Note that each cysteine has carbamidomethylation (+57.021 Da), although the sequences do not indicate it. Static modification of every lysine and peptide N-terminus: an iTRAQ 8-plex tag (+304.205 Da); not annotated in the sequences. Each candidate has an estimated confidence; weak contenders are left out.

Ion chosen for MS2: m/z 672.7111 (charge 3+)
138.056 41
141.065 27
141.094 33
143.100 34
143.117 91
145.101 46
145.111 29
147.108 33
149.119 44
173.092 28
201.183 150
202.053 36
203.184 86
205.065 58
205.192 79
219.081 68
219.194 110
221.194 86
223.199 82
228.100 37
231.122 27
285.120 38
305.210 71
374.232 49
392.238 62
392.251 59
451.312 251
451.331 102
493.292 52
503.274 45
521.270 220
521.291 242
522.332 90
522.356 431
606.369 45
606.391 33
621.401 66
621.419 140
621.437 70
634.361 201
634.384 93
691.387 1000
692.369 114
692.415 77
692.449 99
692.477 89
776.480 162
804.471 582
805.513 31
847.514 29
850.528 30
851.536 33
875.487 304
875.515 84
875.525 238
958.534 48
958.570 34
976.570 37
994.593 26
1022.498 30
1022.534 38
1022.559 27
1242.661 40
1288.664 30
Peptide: SEIGIAM[Oxidation]GSGTAVAK - secure, 99%
Modified residues: oxidation on M7
Calculated mass: 2015.1183 Da
Precursor mass error: -3.4 ppm
Share of listed intensity explained: 55%
Bond coverage: 12 of 14
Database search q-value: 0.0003
Protein match: Sarcoplasmic/endoplasmic reticulum calcium ATPase 2 (ATP2A2, Q00779)
Position in protein: 713-727
Ion assignments:
- y1, 451.312
- y2, 522.356
- y3, 621.419
- y4, 692.449
- y6, 850.528
- y8, 994.593
- b1, 392.238
- b2, 521.291
- b3, 634.361
- b4, 691.387
- b5, 804.471
- b6, 875.515
- b7, 1022.559
- y5-NH3, 776.480
- y8-H2O, 976.570
- b2-H2O, 503.274
- a2, 493.292
- a3, 606.369
- a6, 847.514
- internal-TA, 173.092
- internal-M[Oxidation]G, 205.065
- whole tag, 305.210
- y6 M+1, 851.536

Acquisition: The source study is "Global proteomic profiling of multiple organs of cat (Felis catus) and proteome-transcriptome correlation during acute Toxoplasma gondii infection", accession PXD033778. Derived from Felis catus. Cats were orally infected with Toxoplasma gondii PRU cysts or given PBS, and six organs were harvested on day 7 post-infection. iTRAQ 8-plex proteomics compared infected and control cats in each organ. Sample details: time: 7 days post-infection. Protease: trypsin. Spectrometer: TripleTOF 5600.